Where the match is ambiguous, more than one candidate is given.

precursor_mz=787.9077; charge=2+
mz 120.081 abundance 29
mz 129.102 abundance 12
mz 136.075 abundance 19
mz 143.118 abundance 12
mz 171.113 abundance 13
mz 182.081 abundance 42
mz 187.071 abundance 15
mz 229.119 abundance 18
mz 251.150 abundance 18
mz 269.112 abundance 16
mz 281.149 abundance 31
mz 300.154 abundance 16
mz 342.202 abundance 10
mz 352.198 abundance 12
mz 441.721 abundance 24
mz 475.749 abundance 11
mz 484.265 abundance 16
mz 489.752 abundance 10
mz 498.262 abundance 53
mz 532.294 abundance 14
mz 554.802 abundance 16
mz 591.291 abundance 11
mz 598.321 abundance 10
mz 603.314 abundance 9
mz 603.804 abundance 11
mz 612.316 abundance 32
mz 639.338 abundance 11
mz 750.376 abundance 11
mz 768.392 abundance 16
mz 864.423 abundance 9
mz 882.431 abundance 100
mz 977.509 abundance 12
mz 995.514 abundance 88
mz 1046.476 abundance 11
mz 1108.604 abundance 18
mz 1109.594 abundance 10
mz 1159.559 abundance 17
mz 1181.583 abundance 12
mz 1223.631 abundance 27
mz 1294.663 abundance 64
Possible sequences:
* LHTISSENLLDAVY, confident, 99%
Modified residues: none
Mass error: +1.3 ppm
Share of listed intensity explained: 80%
Cleavages seen: 9 of 13
Source protein: FAST kinase domain-containing protein 2, mitochondrial (FASTKD2, Q9NYY8)
Species: Homo sapiens
Observed mass: 1573.801 Da
Order not shown by the fragments: L1-H2, I4-E7
Labelled peaks: b8 (882.431), b9 (995.514), b12 (1294.663), b9 2+ (498.262), y1 (182.081), b11 2+ (612.316), y2 (281.149), b11 (1223.631), b8 2+ (441.721), imm. Y (136.075), b10 (1108.604), b2 (251.150), internal-LD (229.119), b7 (768.392), b10 2+ (554.802), internal-LDA (300.154), internal-DA (187.071), internal-AV (171.113), b3 (352.198), internal-AV-CO (143.118), b9-H2O (977.509), b7-H2O (750.376), b11-NH3 2+ (603.804), internal-LLD (342.202), b9-NH3 2+ (489.752), b8-H2O (864.423), b11-H2O 2+ (603.314)

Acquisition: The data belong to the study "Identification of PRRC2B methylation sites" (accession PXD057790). Organism of origin: Homo sapiens. Conditions of this sample: strain: HEK 293T; extract: chymotrypsin digest. Digestion enzyme: chymotrypsin. Spectra were acquired by HCD fragmentation; the instrument was Q Exactive.